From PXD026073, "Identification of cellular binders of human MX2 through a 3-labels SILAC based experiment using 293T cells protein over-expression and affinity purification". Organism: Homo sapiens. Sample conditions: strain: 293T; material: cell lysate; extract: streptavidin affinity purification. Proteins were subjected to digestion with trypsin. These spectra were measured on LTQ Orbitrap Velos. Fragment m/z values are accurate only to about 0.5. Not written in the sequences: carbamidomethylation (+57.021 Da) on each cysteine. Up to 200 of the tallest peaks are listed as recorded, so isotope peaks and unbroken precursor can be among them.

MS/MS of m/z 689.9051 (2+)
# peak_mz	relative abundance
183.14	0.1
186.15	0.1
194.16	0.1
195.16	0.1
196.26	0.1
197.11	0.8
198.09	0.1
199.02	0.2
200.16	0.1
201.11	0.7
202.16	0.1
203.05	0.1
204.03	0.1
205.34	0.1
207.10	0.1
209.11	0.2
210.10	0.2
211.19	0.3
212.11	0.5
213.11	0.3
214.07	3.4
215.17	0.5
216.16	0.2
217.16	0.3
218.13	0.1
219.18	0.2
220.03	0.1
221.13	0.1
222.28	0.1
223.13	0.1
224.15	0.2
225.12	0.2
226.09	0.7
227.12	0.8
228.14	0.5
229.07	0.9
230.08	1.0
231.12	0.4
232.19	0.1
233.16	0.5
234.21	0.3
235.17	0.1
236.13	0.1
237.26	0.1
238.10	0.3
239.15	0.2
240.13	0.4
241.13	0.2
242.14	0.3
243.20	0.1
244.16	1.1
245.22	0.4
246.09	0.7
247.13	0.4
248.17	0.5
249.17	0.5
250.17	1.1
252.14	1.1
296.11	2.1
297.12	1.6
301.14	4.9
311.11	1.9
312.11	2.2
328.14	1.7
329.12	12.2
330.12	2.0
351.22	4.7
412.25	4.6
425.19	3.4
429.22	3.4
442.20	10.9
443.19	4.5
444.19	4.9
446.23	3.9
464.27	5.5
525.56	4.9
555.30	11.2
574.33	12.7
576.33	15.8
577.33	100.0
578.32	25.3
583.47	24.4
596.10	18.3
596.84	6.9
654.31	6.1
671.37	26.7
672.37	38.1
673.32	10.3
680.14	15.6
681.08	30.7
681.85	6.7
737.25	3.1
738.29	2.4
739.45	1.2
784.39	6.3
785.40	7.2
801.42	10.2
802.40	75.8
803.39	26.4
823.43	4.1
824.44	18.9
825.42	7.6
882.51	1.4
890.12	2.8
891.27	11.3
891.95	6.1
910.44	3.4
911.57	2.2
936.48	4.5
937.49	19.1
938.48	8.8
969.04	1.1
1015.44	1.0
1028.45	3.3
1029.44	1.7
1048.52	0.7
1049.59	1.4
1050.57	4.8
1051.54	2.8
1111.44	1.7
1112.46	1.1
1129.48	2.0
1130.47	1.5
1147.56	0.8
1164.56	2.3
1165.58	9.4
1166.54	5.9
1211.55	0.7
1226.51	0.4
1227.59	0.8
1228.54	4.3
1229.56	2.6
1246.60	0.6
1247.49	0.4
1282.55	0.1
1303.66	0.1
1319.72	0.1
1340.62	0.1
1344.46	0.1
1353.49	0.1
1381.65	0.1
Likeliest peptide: NVDILK[Label:2H(4)]DPETVK[Label:2H(4)] [99%]
Modifications: a SILAC label on K6 and a SILAC label on K12; Molecular formula: C60H95[2H]8N15O21; Theoretical neutral mass: 1377.7955 Da; Error: +0.1 ppm; Backbone bonds with an ion: 8 of 11; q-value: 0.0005; From protein: Exportin-1 (XPO1, O14980); Organism: Homo sapiens; Order taken from the database: N1-V2, K6-D7, P8-E9
Peak annotations: y3 at 351.22 | y5 at 577.33 | y7 at 824.44 | y8 at 937.49 | y9 at 1050.57 | y10 at 1165.58 | y10 2+ at 583.47 | b2 at 214.07 | b3 at 329.12 | b4 at 442.20 | b5 at 555.30 | b7 at 802.40 | b9 at 1028.45 | b10 at 1129.48 | b11 at 1228.54 | y10-H2O 2+ at 574.33 | b3-NH3 at 312.11 | b4-NH3 at 425.19 | b7-H2O at 784.39 | b7-NH3 at 785.40 | a3 at 301.14 | precursor-H2O 2+ at 681.08 | b4 M+1 at 443.19 | y5 M+1 at 578.32 | b7 M+1 at 803.39 | y7 M+1 at 825.42 | y8 M+1 at 938.48 | b9 M+1 at 1029.44 | y9 M+1 at 1051.54 | b10 M+1 at 1130.47 | y10 M+1 at 1166.54 | b11 M+1 at 1229.56